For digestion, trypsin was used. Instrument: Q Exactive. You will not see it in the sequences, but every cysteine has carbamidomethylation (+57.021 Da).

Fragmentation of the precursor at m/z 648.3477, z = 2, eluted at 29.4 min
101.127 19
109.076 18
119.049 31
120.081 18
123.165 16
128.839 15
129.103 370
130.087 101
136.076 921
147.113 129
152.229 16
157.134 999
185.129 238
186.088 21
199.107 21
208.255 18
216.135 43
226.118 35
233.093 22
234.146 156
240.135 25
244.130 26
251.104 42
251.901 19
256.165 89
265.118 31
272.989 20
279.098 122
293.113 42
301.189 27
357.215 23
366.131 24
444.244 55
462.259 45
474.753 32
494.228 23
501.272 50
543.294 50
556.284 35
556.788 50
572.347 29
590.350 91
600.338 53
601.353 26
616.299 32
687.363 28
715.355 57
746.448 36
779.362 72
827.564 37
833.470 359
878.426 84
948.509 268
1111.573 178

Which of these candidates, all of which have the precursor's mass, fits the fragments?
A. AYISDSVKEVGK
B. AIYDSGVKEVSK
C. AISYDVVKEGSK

Choose B, AIYDSGVKEVSK. Matching the b and y ions to the spectrum gives 4 for A, 11 for B and 6 for C.

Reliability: confident, 99%
Matched peaks: [(129.103, "y1-H2O"), (130.087, "y1-NH3"), (136.076, "Y immonium"), (147.113, "y1"), (157.134, "a2"), (185.129, "b2"), (216.135, "y2-H2O"), (226.118, "internal-SGV-H2O"), (234.146, "y2"), (244.130, "internal-SGV"), (251.104, "internal-YD-CO"), (279.098, "internal-YD"), (357.215, "internal-VKE"), (366.131, "internal-YDS"), (444.244, "y4-H2O"), (462.259, "y4"), (474.753, "y9^2+"), (556.284, "y10^2+"), (572.347, "y5-H2O"), (590.350, "y5"), (746.448, "y7"), (833.470, "y8"), (948.509, "y9"), (1111.573, "y10")]